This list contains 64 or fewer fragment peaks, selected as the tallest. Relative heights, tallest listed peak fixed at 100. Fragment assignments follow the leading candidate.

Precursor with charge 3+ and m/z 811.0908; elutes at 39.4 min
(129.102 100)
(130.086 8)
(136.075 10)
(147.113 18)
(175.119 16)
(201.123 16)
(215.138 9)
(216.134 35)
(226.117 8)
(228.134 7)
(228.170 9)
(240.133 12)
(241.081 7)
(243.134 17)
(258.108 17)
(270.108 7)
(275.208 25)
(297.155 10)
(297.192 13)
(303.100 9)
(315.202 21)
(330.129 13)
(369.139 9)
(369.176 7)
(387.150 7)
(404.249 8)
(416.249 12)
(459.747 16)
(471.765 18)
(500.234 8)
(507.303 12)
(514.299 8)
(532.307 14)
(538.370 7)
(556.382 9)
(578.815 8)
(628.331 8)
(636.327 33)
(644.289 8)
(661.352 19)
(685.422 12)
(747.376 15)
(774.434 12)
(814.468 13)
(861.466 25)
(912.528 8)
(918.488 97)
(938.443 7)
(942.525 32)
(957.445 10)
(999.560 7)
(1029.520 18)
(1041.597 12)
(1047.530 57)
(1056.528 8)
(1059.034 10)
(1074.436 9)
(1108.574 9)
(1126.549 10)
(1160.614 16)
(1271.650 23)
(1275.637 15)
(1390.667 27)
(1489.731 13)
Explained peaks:
  129.102 y1-H2O
  130.086 y1-NH3
  147.113 y1
  201.123 internal-SL
  215.138 internal-LE-CO
  216.134 b2
  228.134 internal-QV
  228.170 internal-KV
  243.134 internal-LE
  258.108 internal-Q[+0.9840]Q
  275.208 y2
  297.192 b3-H2O
  315.202 b3
  330.129 internal-VDD
  369.139 internal-EQ[+0.9840]Q-H2O
  387.150 internal-EQ[+0.9840]Q
  404.249 y3
  459.747 y8++
  471.765 b8++
  500.234 internal-LEQ[+0.9840]Q
  514.299 y4-H2O
  532.307 y4
  538.370 b5-H2O
  556.382 b5
  578.815 b10++
  636.327 b11++
  661.352 y5
  685.422 b6
  774.434 y6
  814.468 b7
  861.466 y7
  918.488 y8
  938.443 y16++
  942.525 b8
  1029.520 y9-H2O
  1041.597 b9
  1047.530 y9
  1059.034 y18++
  1108.574 y19++
  1160.614 y10
  1271.650 b11
  1275.637 y11
  1390.667 y12
  1489.731 y13
Candidate peptides: {"SKVKLEQ[+0.9840]QVDDLEGSLEQEKK": "90%", "SKVKLEQQ[+0.9840]VDDLEGSLEQEKK": "10%"}
Modified residues: deamidation on Q7 | Chemical formula: C103H175N27O40 | Mass error: +0.7 ppm | Matched intensity: 82% | Backbone bonds with an ion: 18 of 20 | Species: Homo sapiens | Neutral mass: 2430.251 Da

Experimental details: The sample derives from Homo sapiens. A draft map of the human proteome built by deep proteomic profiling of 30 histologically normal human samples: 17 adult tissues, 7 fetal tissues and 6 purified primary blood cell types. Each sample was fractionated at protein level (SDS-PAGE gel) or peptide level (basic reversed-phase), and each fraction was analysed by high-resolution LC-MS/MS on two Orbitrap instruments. Conditions of this sample: clinical group: histologically normal; time: fetal; material: heart; extract: basic reversed-phase peptide fractionation; method: basic reversed-phase fractionation, LTQ Orbitrap Elite; fraction: 04. Protease for the digest: trypsin. Fragmentation: HCD.